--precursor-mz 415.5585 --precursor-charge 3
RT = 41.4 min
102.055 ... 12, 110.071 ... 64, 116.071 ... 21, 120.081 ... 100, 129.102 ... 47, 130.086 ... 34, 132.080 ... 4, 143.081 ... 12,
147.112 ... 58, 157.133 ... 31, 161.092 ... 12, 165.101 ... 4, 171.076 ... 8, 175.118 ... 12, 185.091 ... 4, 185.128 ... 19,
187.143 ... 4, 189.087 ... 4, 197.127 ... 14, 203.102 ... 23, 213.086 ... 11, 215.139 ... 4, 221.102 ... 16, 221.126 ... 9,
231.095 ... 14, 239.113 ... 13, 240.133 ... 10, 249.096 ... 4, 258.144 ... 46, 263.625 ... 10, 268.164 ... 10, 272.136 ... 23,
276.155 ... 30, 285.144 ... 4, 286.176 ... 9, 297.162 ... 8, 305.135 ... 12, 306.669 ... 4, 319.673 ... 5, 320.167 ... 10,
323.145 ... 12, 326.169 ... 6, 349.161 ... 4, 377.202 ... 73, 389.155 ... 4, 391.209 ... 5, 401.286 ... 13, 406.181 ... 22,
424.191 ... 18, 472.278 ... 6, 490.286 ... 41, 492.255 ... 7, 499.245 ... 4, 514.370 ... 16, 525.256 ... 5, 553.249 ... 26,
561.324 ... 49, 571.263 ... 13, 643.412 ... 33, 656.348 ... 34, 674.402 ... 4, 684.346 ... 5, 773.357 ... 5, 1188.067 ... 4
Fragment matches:
- 102.055: E immonium
- 110.071: H immonium
- 120.081: F immonium
- 129.102: y1-H2O+
- 130.086: y1-NH3+
- 147.112: y1+
- 157.133: internal-LA-CO
- 185.128: internal-LA
- 187.143: internal-LT-CO
- 197.127: internal-LT-H2O
- 203.102: internal-TE-CO
- 213.086: internal-TE-H2O
- 215.139: internal-LT
- 221.102: internal-HT-H2O
- 231.095: internal-TE
- 239.113: internal-HT
- 258.144: y2-H2O+
- 268.164: internal-ALT-H2O
- 276.155: y2+
- 286.176: internal-ALT
- 305.135: b3-H2O+
- 323.145: b3+
- 377.202: y3+
- 406.181: b4-H2O+
- 424.191: b4+
- 472.278: y4-H2O+
- 490.286: y4+
- 553.249: b5-H2O+
- 561.324: y5+
- 571.263: b5+
- 656.348: a6+
- 674.402: y6+
- 684.346: b6+
Ranked matches:
  GQHTFLALTEK, almost certain, 99%
Elemental formula: C56H89N15O17
Calculated monoisotopic mass: 1243.6561 Da
Error: -1.9 ppm
Matched intensity: 76%
Cleavages seen: 8 of 10
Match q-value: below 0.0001
From protein: ATP-grasp domain-containing protein (HMPREF9195_00278, A0AA87NN07)
Protein positions: 197-207
Neutral mass: 1243.654 Da
Order taken from the database: G1-H3

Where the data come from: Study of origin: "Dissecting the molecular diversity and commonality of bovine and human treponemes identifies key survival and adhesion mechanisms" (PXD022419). Digestion was done with trypsin. Acquisition was done on Q Exactive.